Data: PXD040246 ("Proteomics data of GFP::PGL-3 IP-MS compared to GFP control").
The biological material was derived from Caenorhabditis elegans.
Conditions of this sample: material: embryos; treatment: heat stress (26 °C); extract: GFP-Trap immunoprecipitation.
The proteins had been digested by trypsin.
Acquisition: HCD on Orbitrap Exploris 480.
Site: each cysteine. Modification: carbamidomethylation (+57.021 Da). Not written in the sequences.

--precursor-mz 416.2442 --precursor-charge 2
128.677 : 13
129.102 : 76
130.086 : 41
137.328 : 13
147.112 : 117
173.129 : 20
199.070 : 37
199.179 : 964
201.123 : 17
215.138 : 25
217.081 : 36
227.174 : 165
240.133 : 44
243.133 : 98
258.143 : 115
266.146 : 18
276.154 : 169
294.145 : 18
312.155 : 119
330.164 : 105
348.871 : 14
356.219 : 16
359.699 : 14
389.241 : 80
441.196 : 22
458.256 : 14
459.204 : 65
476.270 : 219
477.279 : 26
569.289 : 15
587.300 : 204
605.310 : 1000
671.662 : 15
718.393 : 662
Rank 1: IIESLEK
Probability: 98%
Alternative assignments: none in contention
PTMs: none
Chemical formula: C37H66N8O13
Calculated monoisotopic mass: 830.4749 Da
Precursor error: -1.3 ppm
Backbone bonds with an ion: 6 of 6
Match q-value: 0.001
Ion assignments:
ion	m/z
y1-H2O	129.102
y1-NH3	130.086
y1	147.112
SL-CO internal	173.129
ES-H2O internal	199.070
a2	199.179
SL internal	201.123
IE-CO internal	215.138
ES internal	217.081
b2	227.174
IE internal	243.133
y2-H2O	258.143
y2	276.154
IES-H2O internal	312.155
IES internal	330.164
b3	356.219
y6++	359.699
y3	389.241
y4-H2O	458.256
ESLE internal	459.204
y4	476.270
y5-H2O	587.300
y5	605.310
y6	718.393